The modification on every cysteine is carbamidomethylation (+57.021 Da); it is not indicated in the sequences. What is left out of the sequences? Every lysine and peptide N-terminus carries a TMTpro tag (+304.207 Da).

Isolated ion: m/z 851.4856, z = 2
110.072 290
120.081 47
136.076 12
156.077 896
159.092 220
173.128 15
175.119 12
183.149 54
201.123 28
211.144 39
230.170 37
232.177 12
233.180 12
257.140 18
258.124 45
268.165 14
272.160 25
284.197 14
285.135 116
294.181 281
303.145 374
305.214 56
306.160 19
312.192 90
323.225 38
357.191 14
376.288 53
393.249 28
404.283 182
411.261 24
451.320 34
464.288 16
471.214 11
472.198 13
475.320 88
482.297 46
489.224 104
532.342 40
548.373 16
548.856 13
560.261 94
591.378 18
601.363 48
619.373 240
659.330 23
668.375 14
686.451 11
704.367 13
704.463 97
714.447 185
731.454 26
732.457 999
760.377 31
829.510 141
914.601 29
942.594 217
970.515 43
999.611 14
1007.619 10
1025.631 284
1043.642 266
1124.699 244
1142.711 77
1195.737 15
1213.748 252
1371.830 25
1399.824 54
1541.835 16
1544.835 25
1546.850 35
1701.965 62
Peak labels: 156.077 is y1+, 303.145 is y2+, 489.224 is y3+, 560.261 is y4+, 659.330 is y5+, 760.377 is y6+, 970.515 is y8+, 404.283 is b1+, 475.320 is b2+, 532.342 is b3+, 619.373 is b4+, 732.457 is b5+, 829.510 is b6+, 942.594 is b7+, 1043.642 is b8+, 1142.711 is b9+, 1213.748 is b10+, 1399.824 is b11+, 285.135 is y2-H2O+, 471.214 is y3-H2O+, 601.363 is b4-H2O+, 714.447 is b5-H2O+, 1025.631 is b8-H2O+, 1124.699 is b9-H2O+, 1195.737 is b10-H2O+, 376.288 is a1+, 591.378 is a4+, 704.463 is a5+, 914.601 is a7+, 1371.830 is a11+, 1701.965 is parent+, 173.128 is int(SL-CO), 183.149 is int(LP-CO), 201.123 is int(SL), 211.144 is int(LP), 258.124 is int(AW), 272.160 is int(TVA), 294.181 is int(PIT-H2O), 312.192 is int(PIT), 357.191 is int(VAW), 411.261 is int(SLPI), 482.297 is int(PITVA), 668.375 is int(PITVAW), 110.072 is imm. H, 120.081 is imm. F, 159.092 is imm. W, 305.214 is whole tag
Best match: VAGSLPITVAWFH (confidence 99%)
Formula: C76[13C]7H125N17[15N]2O19 | Calculated monoisotopic mass: 1700.9575 Da | Precursor error: -0.5 ppm | Cleavages seen: 12 of 12 | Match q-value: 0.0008 | Source protein: Titin (TTN, A0A9F5I8Y1) | Position in protein: 5374-5386 | Organism: Python bivittatus | Neutral mass: 1700.957 Da | Cleavage: one end was not made by the enzyme | Order not shown by the fragments: none

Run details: Material from Python bivittatus was analysed. The sample: material: heart ventricle tissue; mixed: pooled feeding timepoints (TMT multiplex). Digest: trypsin. Instrument for these spectra: Q Exactive HF-X. The software merged each recognised isotope cluster into one peak at charge 1.